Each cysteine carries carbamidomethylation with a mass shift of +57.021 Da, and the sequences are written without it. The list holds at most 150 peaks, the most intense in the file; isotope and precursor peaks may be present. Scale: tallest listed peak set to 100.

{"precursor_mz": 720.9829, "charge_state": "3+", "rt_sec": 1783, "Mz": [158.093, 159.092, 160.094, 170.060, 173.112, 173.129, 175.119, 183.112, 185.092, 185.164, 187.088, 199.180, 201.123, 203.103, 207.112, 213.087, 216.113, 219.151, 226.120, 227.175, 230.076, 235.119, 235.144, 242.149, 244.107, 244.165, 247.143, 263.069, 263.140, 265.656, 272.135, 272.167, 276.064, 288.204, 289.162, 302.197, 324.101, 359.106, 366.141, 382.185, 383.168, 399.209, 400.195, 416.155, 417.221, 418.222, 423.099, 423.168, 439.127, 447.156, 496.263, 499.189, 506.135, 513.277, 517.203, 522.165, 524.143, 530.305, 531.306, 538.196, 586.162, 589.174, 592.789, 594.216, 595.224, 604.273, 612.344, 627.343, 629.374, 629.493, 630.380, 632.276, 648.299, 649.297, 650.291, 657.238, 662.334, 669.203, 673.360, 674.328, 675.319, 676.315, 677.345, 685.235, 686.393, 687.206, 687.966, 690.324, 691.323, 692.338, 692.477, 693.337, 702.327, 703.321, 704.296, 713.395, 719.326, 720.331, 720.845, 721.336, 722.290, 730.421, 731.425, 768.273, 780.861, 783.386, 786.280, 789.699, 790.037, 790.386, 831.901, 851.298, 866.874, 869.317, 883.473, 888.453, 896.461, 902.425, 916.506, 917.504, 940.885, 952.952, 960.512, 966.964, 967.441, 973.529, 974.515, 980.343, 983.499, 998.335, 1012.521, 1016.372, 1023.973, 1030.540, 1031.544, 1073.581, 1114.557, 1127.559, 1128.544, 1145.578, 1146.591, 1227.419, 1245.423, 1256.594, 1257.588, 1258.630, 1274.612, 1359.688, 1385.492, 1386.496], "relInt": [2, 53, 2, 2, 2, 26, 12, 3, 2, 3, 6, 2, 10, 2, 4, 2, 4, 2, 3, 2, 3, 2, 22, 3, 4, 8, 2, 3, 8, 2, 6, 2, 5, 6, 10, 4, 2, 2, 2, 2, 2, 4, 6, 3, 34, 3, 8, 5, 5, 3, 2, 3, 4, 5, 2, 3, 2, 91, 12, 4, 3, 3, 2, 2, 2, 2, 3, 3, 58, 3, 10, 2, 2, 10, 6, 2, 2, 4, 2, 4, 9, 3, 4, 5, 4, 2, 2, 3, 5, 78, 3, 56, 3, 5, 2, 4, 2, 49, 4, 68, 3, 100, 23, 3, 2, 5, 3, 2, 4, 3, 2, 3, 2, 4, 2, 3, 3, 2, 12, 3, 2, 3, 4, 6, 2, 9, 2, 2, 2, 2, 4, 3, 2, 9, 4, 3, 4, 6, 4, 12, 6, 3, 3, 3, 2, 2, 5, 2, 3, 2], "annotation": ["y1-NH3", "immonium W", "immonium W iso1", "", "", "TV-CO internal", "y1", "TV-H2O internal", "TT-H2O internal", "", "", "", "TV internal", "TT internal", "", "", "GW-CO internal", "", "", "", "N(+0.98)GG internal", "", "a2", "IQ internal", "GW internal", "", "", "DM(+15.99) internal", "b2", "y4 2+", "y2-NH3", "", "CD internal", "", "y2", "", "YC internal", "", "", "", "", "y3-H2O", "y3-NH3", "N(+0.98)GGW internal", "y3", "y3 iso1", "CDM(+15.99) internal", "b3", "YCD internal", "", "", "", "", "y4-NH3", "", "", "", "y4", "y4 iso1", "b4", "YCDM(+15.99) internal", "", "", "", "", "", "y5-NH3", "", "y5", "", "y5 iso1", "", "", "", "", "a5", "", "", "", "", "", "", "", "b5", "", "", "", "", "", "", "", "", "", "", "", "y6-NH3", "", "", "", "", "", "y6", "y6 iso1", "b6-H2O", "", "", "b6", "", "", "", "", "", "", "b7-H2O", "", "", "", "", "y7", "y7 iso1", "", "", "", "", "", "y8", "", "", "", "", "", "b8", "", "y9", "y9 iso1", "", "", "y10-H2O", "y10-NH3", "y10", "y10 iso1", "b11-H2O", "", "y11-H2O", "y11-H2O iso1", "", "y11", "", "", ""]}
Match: VYCDM(+15.99)TTEN(+0.98)GGWTVIQNR
Certainty: high
Other contenders: -
Modifications: oxidation on M5 and deamidation on N9 | Chemical formula: C90H137N25O33S2 | Mass error: +0.8 ppm | Matched intensity: 56% | Residues the ladder does not order: V1-Y2

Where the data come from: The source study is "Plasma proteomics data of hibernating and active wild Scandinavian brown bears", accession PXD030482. Organism of origin: Ursus arctos arctos. Sample conditions: material: blood plasma (EDTA); extract: 50K MWCO filter permeate. Protein digestion was performed with trypsin. Note that the data were acquired on Q Exactive HF with HCD fragmentation.